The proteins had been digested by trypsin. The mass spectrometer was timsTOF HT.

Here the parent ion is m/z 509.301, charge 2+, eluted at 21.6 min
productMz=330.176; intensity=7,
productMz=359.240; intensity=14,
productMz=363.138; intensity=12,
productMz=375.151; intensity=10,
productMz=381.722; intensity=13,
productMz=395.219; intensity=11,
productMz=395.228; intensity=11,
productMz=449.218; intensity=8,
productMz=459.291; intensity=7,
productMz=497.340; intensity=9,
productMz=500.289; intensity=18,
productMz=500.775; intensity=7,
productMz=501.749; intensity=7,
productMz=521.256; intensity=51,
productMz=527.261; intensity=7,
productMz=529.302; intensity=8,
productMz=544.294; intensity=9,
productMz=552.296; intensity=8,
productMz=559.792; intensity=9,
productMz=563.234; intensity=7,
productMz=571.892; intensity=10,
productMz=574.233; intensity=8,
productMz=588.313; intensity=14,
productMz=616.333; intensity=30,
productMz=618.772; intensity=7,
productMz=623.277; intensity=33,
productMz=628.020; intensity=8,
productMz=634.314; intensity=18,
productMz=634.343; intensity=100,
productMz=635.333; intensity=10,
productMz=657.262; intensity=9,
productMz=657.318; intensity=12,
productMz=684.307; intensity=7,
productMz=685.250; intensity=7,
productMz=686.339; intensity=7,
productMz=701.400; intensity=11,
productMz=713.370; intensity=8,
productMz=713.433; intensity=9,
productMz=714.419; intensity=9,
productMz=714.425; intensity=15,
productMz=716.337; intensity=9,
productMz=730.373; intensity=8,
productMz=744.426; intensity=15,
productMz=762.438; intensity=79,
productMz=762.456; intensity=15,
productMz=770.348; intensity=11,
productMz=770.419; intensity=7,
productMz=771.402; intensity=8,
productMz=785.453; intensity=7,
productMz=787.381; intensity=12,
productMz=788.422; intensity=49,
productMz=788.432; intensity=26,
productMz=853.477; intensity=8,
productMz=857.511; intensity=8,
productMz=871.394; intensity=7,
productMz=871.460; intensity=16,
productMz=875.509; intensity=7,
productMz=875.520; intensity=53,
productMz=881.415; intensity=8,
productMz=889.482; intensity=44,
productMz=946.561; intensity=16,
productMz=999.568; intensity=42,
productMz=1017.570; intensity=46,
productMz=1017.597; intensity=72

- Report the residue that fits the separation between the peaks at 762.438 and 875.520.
  They sit 113.082 apart, and that matches leucine or isoleucine (L/I) (residue mass 113.084).

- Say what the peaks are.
  521.256 → y5
634.343 → y6
762.438 → y7
381.722 → y7(2+)
875.520 → y8
946.561 → y9
497.340 → b5
616.333 → y6-H2O
744.426 → y7-H2O
857.511 → y8-H2O
853.477 → b9-H2O
500.289 → precursor-H2O(2+)
1017.597 → precursor
375.151 → internal TDAS

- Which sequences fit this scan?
  AAIKLTDASK
Estimated probability: 0.99

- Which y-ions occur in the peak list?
  y5, y6, y7, y8 and y9.

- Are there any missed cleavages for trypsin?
  n = 1; after K4.

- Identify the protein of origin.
  Uncharacterized protein (D1632_00145, A0A3M7LEV2), residues 566 to 575; it is shared, with other genes numbering 2.